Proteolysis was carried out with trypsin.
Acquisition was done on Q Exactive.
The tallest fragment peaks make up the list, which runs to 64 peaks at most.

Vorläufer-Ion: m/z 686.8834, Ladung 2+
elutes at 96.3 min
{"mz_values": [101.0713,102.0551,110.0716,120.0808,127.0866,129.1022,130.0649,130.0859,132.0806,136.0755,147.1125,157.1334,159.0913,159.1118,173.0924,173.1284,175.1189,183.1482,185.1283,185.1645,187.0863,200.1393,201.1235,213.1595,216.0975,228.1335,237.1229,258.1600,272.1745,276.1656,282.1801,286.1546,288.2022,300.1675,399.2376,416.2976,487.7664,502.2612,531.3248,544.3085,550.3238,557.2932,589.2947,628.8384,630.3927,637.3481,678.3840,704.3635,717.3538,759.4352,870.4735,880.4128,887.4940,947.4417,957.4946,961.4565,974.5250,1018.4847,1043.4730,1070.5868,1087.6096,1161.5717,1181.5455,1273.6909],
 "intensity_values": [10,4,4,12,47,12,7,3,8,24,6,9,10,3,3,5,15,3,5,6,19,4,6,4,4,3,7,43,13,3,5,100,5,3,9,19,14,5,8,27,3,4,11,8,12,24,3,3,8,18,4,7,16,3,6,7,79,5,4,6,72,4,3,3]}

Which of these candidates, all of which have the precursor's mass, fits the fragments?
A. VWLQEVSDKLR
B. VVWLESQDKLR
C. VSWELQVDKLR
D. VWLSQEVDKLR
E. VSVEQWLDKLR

Candidate D, VWLSQEVDKLR. Matched b and y fragment ions: 12 for A, 6 for B, 7 for C, 15 for D and 8 for E.

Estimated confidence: very high, 99%
Identified fragments: {"b2+": 286.1546, "y8+": 974.5250, "y9+": 1087.6096, "a2+": 258.1600, "y9++": 544.3085, "y10++": 637.3481, "y3+": 416.2976, "y6+": 759.4352, "y7+": 887.4940, "y1+": 175.1189, "y8++": 487.7664, "y5+": 630.3927, "Imm-W": 159.0913, "Imm-Q": 101.0713, "b3+": 399.2376, "y4+": 531.3248, "y10-NH3++": 628.8384, "int. LS": 201.1235, "y9-NH3+": 1070.5868, "y8-NH3+": 957.4946, "y2+": 288.2022, "int. LS-CO": 173.1284, "y7-NH3+": 870.4735, "int. SQ": 216.0975, "Imm-E": 102.0551, "y10+": 1273.6909}
Probably co-isolated: KAEDLFQDAYYQSPETR (3+), giving b2+ 200.1393, y2+ 276.1656, y4+ 502.2612, b5+ 557.2932, y5+ 589.2947, b6+ 704.3635, y6+ 717.3538, y7+ 880.4128, b8+ 947.4417, b9+ 1018.4847, y8+ 1043.4730, b10+ 1181.5455